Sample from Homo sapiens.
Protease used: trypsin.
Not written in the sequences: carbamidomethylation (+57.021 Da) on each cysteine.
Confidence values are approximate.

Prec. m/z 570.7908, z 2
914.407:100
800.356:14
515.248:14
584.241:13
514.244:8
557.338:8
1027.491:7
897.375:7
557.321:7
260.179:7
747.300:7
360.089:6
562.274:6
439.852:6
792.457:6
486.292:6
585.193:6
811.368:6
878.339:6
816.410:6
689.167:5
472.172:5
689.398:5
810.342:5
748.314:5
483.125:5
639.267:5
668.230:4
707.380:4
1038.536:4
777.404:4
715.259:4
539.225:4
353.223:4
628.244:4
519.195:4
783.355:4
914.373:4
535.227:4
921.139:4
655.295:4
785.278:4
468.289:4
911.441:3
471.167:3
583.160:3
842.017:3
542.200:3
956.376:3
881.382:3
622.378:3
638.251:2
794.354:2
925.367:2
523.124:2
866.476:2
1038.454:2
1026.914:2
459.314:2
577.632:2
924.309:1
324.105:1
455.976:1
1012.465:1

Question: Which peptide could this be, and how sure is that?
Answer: LLNY[Phospho]APLEK (confidence 99%)

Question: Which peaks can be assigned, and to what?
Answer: 914.407: y7, 800.356: y6, 584.241: b4, 514.244: y8^2+, 1027.491: y8, 897.375: y7-NH3, 557.321: y5, 562.274: parent-NH3^2+, 486.292: y4, 655.295: b5, 468.289: y4-H2O, 471.167: int. LNY[Phospho], 542.200: int. LNY[Phospho]A, 638.251: b5-NH3

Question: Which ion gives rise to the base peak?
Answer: The identity of the m/z 914.407 peak is y7: the last 7 residues (NYAPLEK), charge 1+.

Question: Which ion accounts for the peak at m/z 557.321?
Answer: m/z 557.321 corresponds to y5, i.e. the last 5 residues (APLEK), charge 1+.

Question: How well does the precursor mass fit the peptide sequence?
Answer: By calculation the m/z is 570.7887, which means an error of +3.7 ppm.